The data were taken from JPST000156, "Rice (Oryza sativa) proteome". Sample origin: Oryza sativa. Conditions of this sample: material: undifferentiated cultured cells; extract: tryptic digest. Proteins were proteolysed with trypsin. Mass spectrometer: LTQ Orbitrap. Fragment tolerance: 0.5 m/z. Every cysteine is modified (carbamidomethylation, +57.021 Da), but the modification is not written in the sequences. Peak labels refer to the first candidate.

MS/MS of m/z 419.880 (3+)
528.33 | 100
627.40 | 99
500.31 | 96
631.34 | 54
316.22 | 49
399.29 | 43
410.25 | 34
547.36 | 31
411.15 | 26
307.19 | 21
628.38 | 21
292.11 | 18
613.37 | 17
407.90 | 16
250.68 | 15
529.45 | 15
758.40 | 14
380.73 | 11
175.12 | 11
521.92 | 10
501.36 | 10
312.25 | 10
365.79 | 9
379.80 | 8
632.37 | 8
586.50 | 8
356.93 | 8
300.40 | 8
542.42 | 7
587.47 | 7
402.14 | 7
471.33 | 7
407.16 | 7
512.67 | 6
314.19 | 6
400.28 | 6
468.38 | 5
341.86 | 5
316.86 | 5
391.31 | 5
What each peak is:
175.12,y1
312.25,y2
399.29,y3
500.31,y4
250.68,y4(2+)
631.34,y5
316.22,y5(2+)
365.79,y6(2+)
471.33,b4
528.33,b5
627.40,b6
314.19,b6(2+)
758.40,b7
379.80,b7(2+)
613.37,y5-18
307.19,y5-18(2+)
356.93,y6-18(2+)
400.28,y3+i
501.36,y4+i
529.45,b5+i
628.38,b6+i
632.37,y5+i
Possible identities:
  RAGWGVMTSHR	99%
Mods: none; Formula: C53H84N20O14S; Theoretical neutral mass: 1256.6197 Da; Share of listed intensity explained: 74%; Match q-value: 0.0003; Order not fixed by the main ion series: R1-W4